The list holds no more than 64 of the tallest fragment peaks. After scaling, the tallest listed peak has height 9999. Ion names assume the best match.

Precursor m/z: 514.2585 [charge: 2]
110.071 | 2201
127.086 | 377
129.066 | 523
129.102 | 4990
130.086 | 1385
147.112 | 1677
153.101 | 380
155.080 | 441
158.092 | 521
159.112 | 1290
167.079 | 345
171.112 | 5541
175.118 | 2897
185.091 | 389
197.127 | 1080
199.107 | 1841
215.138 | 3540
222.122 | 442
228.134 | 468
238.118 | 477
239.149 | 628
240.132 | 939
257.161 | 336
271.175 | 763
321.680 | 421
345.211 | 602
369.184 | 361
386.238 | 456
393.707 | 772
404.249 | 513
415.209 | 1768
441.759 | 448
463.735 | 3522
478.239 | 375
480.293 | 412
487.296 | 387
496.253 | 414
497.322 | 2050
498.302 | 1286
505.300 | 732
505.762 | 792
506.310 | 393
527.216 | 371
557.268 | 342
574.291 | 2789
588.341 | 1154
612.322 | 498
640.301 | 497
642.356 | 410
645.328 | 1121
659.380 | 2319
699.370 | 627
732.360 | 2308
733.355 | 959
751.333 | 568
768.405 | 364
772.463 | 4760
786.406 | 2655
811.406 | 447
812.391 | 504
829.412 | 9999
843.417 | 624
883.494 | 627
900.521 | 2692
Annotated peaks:
ion	m/z
y(1)	175.118
y(5)	574.291
y(6)	645.328
y(7)	732.360
y(8)	829.412
y(8)²⁺	415.209
y(9)²⁺	463.735
b(2)	199.107
y(1)-NH3	158.092
y(5)-NH3	557.268
y(8)-H2O	811.406
y(8)-NH3	812.391
a(2)	171.112
Possible identities:
- TPPSAPSQSR (almost certain)
Mods: none | Chemical formula: C42H70N14O16 | Bonds covered: 6 of 9 | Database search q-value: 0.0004 | Organism: Homo sapiens | Stretches of unproven order: P6-S9

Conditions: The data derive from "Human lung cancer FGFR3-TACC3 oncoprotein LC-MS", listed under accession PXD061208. The biological material was derived from Homo sapiens. Sample conditions: strain: A549; material: cell lysate immunoprecipitate; extract: anti-FLAG immunoprecipitation. Proteins were proteolysed with trypsin. Mass spectrometer Orbitrap Exploris 480, fragmentation HCD.